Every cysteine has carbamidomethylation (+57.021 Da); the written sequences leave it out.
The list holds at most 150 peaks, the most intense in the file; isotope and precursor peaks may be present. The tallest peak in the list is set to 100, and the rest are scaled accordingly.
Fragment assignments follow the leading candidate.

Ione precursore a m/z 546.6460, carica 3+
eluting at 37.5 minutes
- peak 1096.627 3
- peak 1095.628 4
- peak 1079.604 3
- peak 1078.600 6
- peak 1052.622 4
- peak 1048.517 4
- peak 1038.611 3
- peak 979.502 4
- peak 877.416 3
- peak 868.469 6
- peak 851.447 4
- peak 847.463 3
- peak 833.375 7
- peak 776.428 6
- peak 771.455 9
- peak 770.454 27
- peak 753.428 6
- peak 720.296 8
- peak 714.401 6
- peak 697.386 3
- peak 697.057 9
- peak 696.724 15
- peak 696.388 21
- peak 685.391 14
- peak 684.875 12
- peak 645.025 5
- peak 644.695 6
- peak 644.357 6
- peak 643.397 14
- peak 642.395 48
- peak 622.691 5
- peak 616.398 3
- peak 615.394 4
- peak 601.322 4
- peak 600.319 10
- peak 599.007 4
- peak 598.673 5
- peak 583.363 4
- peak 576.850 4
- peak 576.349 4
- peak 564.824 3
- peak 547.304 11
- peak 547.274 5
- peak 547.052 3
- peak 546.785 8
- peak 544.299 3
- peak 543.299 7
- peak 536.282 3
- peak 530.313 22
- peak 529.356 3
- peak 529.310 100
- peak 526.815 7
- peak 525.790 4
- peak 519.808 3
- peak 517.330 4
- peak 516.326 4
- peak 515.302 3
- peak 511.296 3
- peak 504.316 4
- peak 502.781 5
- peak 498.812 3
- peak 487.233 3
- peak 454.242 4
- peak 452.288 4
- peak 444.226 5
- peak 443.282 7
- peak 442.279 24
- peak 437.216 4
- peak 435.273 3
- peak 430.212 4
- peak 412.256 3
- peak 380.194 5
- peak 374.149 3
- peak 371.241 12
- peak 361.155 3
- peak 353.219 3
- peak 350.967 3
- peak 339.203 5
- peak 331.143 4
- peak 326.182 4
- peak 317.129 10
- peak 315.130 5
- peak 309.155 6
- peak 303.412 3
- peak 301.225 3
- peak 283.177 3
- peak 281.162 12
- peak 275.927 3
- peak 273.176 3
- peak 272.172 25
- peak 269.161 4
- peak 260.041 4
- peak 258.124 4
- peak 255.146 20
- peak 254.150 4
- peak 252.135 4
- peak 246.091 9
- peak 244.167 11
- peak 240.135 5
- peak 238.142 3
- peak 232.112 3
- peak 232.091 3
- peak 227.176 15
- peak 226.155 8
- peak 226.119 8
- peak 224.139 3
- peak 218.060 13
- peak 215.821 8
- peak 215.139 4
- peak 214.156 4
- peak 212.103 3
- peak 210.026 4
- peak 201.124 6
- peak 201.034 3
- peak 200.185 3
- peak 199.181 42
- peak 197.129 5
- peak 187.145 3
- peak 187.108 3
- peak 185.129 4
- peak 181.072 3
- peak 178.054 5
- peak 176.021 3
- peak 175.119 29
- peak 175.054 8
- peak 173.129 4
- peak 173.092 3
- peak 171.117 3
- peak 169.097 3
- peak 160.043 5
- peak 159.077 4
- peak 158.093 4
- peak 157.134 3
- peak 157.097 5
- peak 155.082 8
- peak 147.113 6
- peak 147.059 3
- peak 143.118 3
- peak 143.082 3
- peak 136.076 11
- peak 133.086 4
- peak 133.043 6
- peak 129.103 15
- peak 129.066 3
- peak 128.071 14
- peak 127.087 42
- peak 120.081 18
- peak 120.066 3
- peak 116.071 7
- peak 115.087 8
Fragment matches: [(175.119, "y1"), (272.172, "y2"), (371.241, "y3"), (442.279, "y4"), (529.310, "y5"), (642.395, "y6"), (770.454, "y7"), (1038.611, "y9"), (519.808, "y9++"), (1095.628, "y10"), (227.176, "b2"), (444.226, "b4"), (543.299, "b5"), (600.319, "b6"), (868.469, "b8"), (158.093, "y1-NH3"), (255.146, "y2-NH3"), (511.296, "y5-H2O"), (753.428, "y7-NH3"), (1078.600, "y10-NH3"), (851.447, "b8-NH3"), (979.502, "b9-NH3"), (199.181, "a2"), (515.302, "a5"), (127.087, "internal GP-CO"), (129.103, "internal VG-CO"), (155.082, "internal GP"), (157.097, "internal VG"), (159.077, "internal SA"), (173.129, "internal IS-CO"), (197.129, "internal VP"), (201.124, "internal IS"), (218.060, "internal GC"), (254.150, "internal VGP"), (269.161, "internal PK[Carbamyl]"), (317.129, "internal GCV"), (326.182, "internal GPK[Carbamyl]"), (331.143, "internal IGC"), (374.149, "internal GCVG"), (430.212, "internal IGCV"), (454.242, "internal GPK[Carbamyl]Q"), (133.043, "Imm-C(cam)"), (200.185, "a2 M+1"), (273.176, "y2 M+1"), (443.282, "y4 M+1"), (530.313, "y5 M+1"), (544.299, "b5 M+1"), (601.322, "b6 M+1"), (643.397, "y6 M+1"), (771.455, "y7 M+1"), (1079.604, "y10-NH3 M+1"), (1096.627, "y10 M+1")]
Call: LIGCVGPK[Carbamyl]QISAVPR (prob. 0.60); else [Carbamyl]-LIGCVGPKQISAVPR (prob. 0.25)

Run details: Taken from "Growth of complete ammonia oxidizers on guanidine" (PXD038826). The material is from Candidatus Nitrospira inopinata. Digest: trypsin. Peptides were fragmented with HCD and the spectra were recorded on Q Exactive HF.